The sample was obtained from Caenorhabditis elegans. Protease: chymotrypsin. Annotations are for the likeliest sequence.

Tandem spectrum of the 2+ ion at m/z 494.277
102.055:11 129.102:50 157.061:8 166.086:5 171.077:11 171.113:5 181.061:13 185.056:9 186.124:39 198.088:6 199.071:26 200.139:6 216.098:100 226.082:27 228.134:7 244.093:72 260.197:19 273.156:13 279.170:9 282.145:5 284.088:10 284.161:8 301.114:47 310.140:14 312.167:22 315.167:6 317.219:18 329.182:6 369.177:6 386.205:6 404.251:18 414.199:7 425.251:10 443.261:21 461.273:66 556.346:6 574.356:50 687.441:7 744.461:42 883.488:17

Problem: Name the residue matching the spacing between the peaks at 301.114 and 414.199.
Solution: The gap equals 113.085 and corresponds to leucine or isoleucine (L/I), which has a residue mass of 113.084.

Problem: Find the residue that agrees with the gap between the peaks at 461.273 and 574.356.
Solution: The gap equals 113.083 and corresponds to leucine or isoleucine (L/I), which has a residue mass of 113.084.

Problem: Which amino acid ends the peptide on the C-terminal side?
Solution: Leucine or isoleucine, written L/I.

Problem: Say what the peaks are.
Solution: y2 +KL = 260.20, y3 +G = 317.22, y4 +S = 404.25, y5 +G = 461.27, y6 +L = 574.36, y7 +L = 687.44, y8 +G = 744.46, b2 +NE = 244.09, b3 +G = 301.11, b4 +L = 414.20, y5-18 = 443.26, y6-18 = 556.35, y6-17^2 = 279.17, b2-18 = 226.08, b3-17 = 284.09, a2 = 216.10, a4 = 386.21, internal GL = 171.11, internal GK = 186.12, internal SGK = 273.16, internal LGSG = 315.17, immonium E = 102.06

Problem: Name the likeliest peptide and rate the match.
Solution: NEGLLGSGKL
Estimated confidence: 0.99

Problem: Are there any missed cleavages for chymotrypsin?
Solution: n = 2; after L4 and L5.

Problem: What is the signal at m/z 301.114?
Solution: m/z 301.114, ion b3, the first 3 residues (NEG), charge 1+.

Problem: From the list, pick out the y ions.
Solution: y2, y3, y4, y5, y6, y7 and y8.

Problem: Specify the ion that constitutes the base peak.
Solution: The ion a2 accounts for m/z 216.098: the first 2 residues (NE), charge 1+, minus CO.